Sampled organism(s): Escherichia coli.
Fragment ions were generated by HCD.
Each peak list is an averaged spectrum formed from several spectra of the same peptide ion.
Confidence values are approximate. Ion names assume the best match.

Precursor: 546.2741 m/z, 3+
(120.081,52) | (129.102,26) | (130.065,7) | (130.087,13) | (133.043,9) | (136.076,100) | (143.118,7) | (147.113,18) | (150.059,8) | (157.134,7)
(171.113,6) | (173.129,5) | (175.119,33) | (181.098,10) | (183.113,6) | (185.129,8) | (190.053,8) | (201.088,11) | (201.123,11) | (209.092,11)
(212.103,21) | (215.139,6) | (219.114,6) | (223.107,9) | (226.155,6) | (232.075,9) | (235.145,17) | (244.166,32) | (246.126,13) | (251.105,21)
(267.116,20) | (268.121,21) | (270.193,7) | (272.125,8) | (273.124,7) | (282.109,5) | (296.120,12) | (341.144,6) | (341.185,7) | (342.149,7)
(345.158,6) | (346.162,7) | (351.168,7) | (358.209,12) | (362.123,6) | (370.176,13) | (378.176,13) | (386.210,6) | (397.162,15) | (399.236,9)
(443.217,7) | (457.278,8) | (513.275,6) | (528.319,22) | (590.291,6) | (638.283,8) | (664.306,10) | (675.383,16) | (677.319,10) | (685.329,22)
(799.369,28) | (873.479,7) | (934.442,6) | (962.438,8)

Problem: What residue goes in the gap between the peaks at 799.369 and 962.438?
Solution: A residue mass of 163.063, that of tyrosine (Y), matches the observed gap of 163.069.

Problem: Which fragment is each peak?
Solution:
120.081  immonium F
129.102  y1-18
130.087  y1-17
136.076  immonium Y
143.118  internal AV-28
147.113  y1
171.113  internal AV
212.103  internal NP
219.114  internal FA
226.155  y2-18
244.166  y2
270.193  b2
341.185  y3-17
358.209  y3
399.236  b3
457.278  y4
513.275  b4
528.319  y5
675.383  y6
685.329  b6
799.369  b7
934.442  a8
962.438  b8

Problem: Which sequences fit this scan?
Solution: RLENGDNYFAVNPK
P(correct): 99%
Runners-up: none in contention

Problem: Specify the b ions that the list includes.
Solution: b2, b3, b4, b6, b7 and b8.

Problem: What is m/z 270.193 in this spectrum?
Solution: The ion b2 gives the peak at m/z 270.193; it corresponds to the first 2 residues (RL), charge 1+.

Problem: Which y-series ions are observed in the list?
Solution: y1, y2, y3, y4, y5 and y6.

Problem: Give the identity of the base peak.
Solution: The peak at m/z 136.076 belongs to immonium Y, i.e. the immonium ion of tyrosine.